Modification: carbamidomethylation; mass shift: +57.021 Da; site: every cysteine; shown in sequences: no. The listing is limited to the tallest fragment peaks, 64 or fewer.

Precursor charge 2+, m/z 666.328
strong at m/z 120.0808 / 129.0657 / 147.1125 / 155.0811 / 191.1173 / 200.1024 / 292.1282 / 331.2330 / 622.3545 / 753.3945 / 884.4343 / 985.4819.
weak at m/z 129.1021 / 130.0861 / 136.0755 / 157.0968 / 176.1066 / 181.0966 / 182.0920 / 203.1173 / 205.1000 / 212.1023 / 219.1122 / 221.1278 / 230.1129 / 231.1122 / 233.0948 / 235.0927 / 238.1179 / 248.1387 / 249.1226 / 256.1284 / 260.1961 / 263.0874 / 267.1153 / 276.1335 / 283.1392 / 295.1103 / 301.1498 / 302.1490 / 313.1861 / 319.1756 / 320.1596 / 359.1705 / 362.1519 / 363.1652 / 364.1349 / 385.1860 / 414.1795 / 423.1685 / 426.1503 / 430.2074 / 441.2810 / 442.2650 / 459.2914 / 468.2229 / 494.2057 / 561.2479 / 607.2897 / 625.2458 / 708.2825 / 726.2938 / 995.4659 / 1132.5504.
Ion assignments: 120.08: immonium F, 129.07: b2, 129.10: y1-18, 130.09: y1-17, 136.08: immonium Y, 147.11: y1, 182.09: b3-18, 191.12: internal AF-28, 200.10: b3, 205.10: internal TM-28, 219.11: internal AF, 221.13: internal FT-28, 231.11: internal FT-18, 233.09: internal TM, 235.09: internal MM-28, 249.12: internal FT, 260.20: y2, 263.09: internal MM, 267.12: internal MY-28, 276.13: internal GAF, 292.13: internal YQ, 295.11: internal MY, 302.15: internal AFT-18, 313.19: internal QAL, 320.16: internal AFT, 331.23: y3, 363.17: internal YQA, 364.13: internal TMM, 423.17: internal MYQ, 426.15: internal MMY, 430.21: b5-18, 441.28: y4-18, 442.27: y4-17, 459.29: y4, 494.21: internal MYQA, 561.25: b6-18, 622.35: y5, 753.39: y6, 884.43: y7, 985.48: y8, 1132.55: y9
Possible identities:
#1 AGAFTMMYQALK [99%]
Modified residues: none
Intensity explained: 81%
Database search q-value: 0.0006
Protein match: DSP-PTPase phosphatase fused to NAD+ Kinase domain-containing protein (KsCSTR_01350, Q1PV06)
Location: 102-113
Measured neutral mass: 1330.641 Da
Stretches of unproven order: A1-G2

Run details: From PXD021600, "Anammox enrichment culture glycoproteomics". The study covers Candidatus Kuenenia stuttgartensis and Candidatus Brocadia sapporoensis. Conditions of this sample: material: enrichment culture biomass. The digesting enzyme was trypsin. For these measurements the instrument was Q Exactive and fragmentation was done by HCD.